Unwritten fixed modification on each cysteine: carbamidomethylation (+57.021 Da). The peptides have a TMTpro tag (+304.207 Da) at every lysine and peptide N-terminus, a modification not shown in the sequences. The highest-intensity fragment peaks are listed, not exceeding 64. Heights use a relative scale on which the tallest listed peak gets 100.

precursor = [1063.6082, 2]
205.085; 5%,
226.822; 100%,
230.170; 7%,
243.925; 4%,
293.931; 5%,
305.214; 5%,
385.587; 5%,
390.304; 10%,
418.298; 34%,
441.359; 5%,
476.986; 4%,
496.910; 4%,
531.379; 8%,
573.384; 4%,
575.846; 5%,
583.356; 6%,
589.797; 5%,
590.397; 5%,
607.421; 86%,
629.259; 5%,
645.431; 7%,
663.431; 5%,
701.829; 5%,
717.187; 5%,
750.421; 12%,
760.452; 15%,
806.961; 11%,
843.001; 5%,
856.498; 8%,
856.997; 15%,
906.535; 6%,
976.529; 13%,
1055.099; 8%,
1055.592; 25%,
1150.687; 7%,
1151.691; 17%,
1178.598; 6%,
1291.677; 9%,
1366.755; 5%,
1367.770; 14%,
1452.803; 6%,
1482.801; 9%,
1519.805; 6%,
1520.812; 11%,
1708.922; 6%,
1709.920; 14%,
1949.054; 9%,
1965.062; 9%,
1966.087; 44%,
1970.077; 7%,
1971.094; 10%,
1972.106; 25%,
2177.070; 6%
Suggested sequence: LLNDTDMAIIDKR 0.99
PTMs: only the fixed ones | Monoisotopic mass: 2125.2062 Da | Error: -2.1 ppm | Matched intensity: 36% | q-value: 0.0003 | Residues the ladder does not order: T5-D6, M7-A8, I10-D11, K12-R13
Assignments: 305.214 = cleaved tag, 390.304 = a1, 418.298 = b1, 531.379 = b2, 575.846 = y7²⁺, 590.397 = y2-NH3, 607.421 = y2, 645.431 = b3, 760.452 = b4, 976.529 = b6, 1055.099 = precursor-NH3²⁺, 1150.687 = y7, 1178.598 = b8, 1291.677 = b9, 1366.755 = y9, 1519.805 = b11, 1520.812 = b11 isotope, 1708.922 = y12

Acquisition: Proteolytic enzyme: trypsin. Data acquired on Orbitrap Fusion Lumos.